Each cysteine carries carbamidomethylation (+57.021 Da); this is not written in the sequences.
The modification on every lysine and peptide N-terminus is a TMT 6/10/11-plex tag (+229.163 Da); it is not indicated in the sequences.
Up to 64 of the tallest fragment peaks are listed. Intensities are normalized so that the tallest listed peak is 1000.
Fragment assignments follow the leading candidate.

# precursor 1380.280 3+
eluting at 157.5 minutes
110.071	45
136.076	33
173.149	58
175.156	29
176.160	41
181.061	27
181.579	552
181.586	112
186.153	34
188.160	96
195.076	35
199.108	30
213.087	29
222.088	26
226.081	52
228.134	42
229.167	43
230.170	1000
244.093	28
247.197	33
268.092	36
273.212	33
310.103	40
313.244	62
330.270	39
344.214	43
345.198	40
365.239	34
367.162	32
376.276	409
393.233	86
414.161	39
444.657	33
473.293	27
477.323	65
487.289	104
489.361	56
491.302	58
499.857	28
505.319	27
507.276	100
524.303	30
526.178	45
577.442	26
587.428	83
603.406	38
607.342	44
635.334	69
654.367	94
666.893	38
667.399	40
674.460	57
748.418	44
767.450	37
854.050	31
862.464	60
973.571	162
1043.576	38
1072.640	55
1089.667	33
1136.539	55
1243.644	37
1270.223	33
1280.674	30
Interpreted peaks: immonium Y 136.076, cleaved tag 230.170, a1 365.239, y1 376.276, b1 393.233, y2-H2O 473.293, y2 491.302, b2 507.276, a3 607.342, b3 635.334, y3 654.367, b4 748.418, y4 767.450, b5 862.464, b7 1136.539
Proposed peptide: YNQLNCNIKET(+79.97)DT(+79.97)ELNLS(+79.97)NDT(+79.97)LIYDK
Posterior probability: 70%
Other candidates: another sequence or form (prob. 30%)

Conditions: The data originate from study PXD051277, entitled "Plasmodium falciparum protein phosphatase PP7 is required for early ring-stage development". Sample: Plasmodium falciparum 3D7. The sample: strain: 3D7 DiCre PP7-HA:loxP; material: schizonts (saponin-lysed parasite pellet); medium: RPMI 1640 with Albumax II in human erythrocytes; extract: SMOAC phosphopeptide enrichment, basic reversed-phase fractionation; tmt channels: vehicle (DMSO) vs rapamycin-induced PP7 disruption, 5 each; fraction: fraction 4. Protease: trypsin. These are HCD spectra acquired on Orbitrap Eclipse.